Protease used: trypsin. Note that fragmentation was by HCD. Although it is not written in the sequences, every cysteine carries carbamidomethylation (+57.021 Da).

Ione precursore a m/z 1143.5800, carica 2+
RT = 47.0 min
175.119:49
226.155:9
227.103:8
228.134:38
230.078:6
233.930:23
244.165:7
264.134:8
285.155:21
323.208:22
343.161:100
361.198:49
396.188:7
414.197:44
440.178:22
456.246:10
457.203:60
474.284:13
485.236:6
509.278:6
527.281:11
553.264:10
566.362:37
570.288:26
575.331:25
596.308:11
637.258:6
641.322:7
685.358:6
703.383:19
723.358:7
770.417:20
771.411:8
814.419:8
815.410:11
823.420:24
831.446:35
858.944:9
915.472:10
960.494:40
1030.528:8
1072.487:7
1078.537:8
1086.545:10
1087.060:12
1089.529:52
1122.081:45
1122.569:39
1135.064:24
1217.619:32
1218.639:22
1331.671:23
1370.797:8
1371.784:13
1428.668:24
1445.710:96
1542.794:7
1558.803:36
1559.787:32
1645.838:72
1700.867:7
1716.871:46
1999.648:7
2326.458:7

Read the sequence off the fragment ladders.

The precursor, m/z 1143.5800 with charge state 2+, has neutral mass 2285.145 Da.

y series, reading in from the C-terminus, initial value water plus a proton (19.018):
y1 175.119: +156.101 = R
y2 361.198: +186.079 = W
y3 474.284: +113.086 = L/I
y4 575.331: +101.047 = T
y5 703.383: +128.052 = Q
y6 831.446: +128.063 = Q
y7 960.494: +129.048 = E
y8 1089.529: +129.035 = E
y9 1217.619: +128.090 = K
y10 1331.671: +114.052 = N
y11 1445.710: +114.039 = N
y12 1558.803: +113.093 = L/I
y13 1645.838: +87.035 = S
y14 1716.871: +71.033 = A
Subtract the last y ion from the whole peptide (MH+): 569.28 = a gap (residues unknown)

b series read N-terminus first; origin at a proton (1.007):
b2 228.134: +227.127 = a gap (could be A + R, or L/I + N, or Q + V, in either order)
b3 285.155: +57.021 = G
b5 457.203: +172.048 = a gap (could be D + G, in either order)
b6 570.288: +113.085 = L/I
b7 641.322: +71.034 = A

Result: (227.127 Da)G(172.048 Da)LASLNNKEEQQTLWR, incomplete where a mass is shown. L = Leu or Ile.

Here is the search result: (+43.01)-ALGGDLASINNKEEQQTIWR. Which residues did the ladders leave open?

- (+43.01)-AL: calculated 227.127, observed 227.127
- GD: calculated 172.048, observed 172.048
Peptide mass: 2285.140 Da (calculated).

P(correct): 99%
What each peak is: 175.119: y1, 361.198: y2, 474.284: y3, 575.331: y4, 703.383: y5, 831.446: y6, 960.494: y7, 1089.529: y8, 1217.619: y9, 1331.671: y10, 1445.710: y11, 723.358: y11^2, 1558.803: y12, 1645.838: y13, 823.420: y13^2, 1716.871: y14, 858.944: y14^2, 915.472: y15^2, 1086.545: y19^2, 228.134: b2, 285.155: b3, 457.203: b5, 570.288: b6, 641.322: b7, 814.419: y6-17, 1072.487: y8-17, 1428.668: y11-17, 1135.064: prec-17^2, 230.078: internal GGD, 343.161: internal LGGD